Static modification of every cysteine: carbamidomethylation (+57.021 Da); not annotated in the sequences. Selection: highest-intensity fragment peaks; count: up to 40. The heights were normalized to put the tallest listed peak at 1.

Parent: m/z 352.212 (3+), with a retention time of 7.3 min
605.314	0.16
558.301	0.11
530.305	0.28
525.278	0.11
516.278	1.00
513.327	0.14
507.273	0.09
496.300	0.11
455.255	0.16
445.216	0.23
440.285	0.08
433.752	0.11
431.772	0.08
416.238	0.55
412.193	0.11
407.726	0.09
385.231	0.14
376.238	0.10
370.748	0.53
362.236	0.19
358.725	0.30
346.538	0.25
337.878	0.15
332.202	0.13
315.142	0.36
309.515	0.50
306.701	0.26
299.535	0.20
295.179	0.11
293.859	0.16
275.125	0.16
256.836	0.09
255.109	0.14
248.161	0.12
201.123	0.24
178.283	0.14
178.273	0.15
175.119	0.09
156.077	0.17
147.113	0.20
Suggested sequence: [+43.0058]-DRPLARRK (confidence 80%)
Precursor neutral mass: 1053.614 Da
Ions assigned:
605.314	0.16 ?
558.301	0.11 ?
530.305	0.28 ?
525.278	0.11 b4
516.278	1.00 ?
513.327	0.14 y4-17
507.273	0.09 ?
496.300	0.11 ?
455.255	0.16 ?
445.216	0.23 ?
440.285	0.08 y7-17^2+
433.752	0.11 ?
431.772	0.08 ?
416.238	0.55 ?
412.193	0.11 b3
407.726	0.09 ?
385.231	0.14 ?
376.238	0.10 ?
370.748	0.53 y6^2+
362.236	0.19 y6-17^2+
358.725	0.30 ?
346.538	0.25 p-17^3+
337.878	0.15 ?
332.202	0.13 ?
315.142	0.36 b2
309.515	0.50 ?
306.701	0.26 ?
299.535	0.20 y7^3+
295.179	0.11 ?
293.859	0.16 ?
275.125	0.16 ?
256.836	0.09 ?
255.109	0.14 ?
248.161	0.12 ?
201.123	0.24 ?
178.283	0.14 ?
178.273	0.15 ?
175.119	0.09 ?
156.077	0.17 ?
147.113	0.20 y1

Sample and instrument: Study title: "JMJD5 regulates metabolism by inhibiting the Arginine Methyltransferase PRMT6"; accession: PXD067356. The study covers Homo sapiens and Mus musculus. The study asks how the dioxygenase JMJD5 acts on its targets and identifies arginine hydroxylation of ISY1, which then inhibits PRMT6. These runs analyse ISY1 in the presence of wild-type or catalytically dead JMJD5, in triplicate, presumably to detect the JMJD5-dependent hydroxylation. Digest: trypsin. Spectra were recorded on Orbitrap Fusion Lumos using HCD fragmentation.